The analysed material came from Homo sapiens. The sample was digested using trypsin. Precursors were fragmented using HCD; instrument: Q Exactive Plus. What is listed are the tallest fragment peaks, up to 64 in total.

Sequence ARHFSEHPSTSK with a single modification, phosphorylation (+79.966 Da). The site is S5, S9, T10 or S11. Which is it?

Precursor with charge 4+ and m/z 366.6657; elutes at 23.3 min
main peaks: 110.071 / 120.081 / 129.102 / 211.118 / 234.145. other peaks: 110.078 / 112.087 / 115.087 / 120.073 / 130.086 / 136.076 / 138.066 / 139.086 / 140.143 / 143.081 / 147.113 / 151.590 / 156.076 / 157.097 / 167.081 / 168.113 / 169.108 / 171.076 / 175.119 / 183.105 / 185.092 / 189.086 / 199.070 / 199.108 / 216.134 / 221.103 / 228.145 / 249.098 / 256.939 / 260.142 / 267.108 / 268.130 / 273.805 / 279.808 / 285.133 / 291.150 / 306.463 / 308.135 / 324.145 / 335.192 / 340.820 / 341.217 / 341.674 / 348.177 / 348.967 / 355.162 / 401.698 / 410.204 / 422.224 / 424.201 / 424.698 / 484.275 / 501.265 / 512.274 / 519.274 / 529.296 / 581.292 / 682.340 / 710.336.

The signal assigned to y(5)++ at 260.142, y(4) at 422.224 and y(5) at 519.274 is compatible with S5 and not with S9. The signal assigned to y(5)++ at 260.142, y(3) at 335.192 and y(4) at 422.224 is compatible with S5 and not with T10. Agreement with y(2) at 234.145, y(5)++ at 260.142 and y(4) at 422.224 is found for S5 but not for S11. ARHFS(ph)EHPSTSK, with S5 as the site.

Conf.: firm
Peak identities: {"immonium H": 110.07, "immonium F": 120.08, "y(1)-H2O": 129.10, "b(2)-NH3": 211.12, "y(2)": 234.15, "b(2)": 228.15, "y(1)-NH3": 130.09, "y(1)": 147.11, "y(4)": 422.22, "b(6)-H3PO4": 710.34, "b(5)-H3PO4": 581.29, "internal PS-H2O": 167.08, "y(5)++": 260.14, "internal ST-H2O": 171.08, "internal PS-CO": 157.10, "y(2)-H2O": 216.13, "y(3)": 335.19, "internal PS": 185.09, "y(5)": 519.27, "b(3)-NH3": 348.18, "b(5)-H3PO4++": 291.15, "b(4)": 512.27, "internal ST": 189.09, "immonium R-NH3": 112.09, "a(4)": 484.28, "internal EH": 267.11, "internal HF": 285.13, "b(7)-H3PO4++": 424.20, "internal EH-H2O": 249.10, "y(5)-H2O": 501.27, "b(3)++": 183.11}